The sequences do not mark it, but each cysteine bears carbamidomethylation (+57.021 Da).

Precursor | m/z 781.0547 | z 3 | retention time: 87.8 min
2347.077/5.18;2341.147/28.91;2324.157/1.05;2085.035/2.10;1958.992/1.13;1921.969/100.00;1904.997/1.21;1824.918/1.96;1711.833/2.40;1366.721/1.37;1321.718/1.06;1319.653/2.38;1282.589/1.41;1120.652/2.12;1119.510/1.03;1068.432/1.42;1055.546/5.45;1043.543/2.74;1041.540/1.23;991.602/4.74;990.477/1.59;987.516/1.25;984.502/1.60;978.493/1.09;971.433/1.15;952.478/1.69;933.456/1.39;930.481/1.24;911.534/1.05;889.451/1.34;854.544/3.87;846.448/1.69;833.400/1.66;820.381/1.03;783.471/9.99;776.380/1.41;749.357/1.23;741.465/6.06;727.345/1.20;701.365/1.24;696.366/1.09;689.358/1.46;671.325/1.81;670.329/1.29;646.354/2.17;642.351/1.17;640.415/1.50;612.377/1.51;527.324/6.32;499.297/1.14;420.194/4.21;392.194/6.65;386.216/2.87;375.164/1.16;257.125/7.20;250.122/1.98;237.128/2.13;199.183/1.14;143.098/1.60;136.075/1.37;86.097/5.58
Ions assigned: 527.324 = y5+, 640.415 = y6+ +L, 741.465 = y7+ +T, 854.544 = y8+ +L, 991.602 = y9+ +H, 1120.652 = y10+ +E, 1366.721 = y12+ +DM, 1711.833 = y15+ +TED, 1824.918 = y16+ +L, 1921.969 = y17+ +P, 2085.035 = y18+ +Y, 257.125 = b3+ +AAN, 420.194 = b4+ +Y, 952.478 = y17-H2O++, 392.194 = a4+, 2341.147 = precursor+, 375.164 = int NYP, 86.097 = imm(L/I), 136.075 = imm(Y)
Matches:
1. AANYPLTEDDMEHLTLPAALR | 99%
Mods: none; Monoisotopic mass: 2340.1420 Da; Precursor mass error: +0.1 ppm; Intensity explained: 71%; Bond coverage: 11 of 20; From protein: Putative phosphoenolpyruvate synthase regulatory protein (PFLU_4621, C3K116); Location: 173-193; Taxon: Pseudomonas fluorescens; Neutral mass: 2340.142 Da; Order not shown by the fragments: A1-N3, T7-D9, D10-M11, P17-R21

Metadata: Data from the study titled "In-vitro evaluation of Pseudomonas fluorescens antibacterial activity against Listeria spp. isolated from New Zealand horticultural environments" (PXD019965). The biological material was derived from Pseudomonas fluorescens. Sample conditions: material: cells; medium: BHI broth; time: 24 h growth; extract: whole-cell lysate, tryptic digest. Digest: trypsin. Tandem mass spectra were obtained on TripleTOF 6600.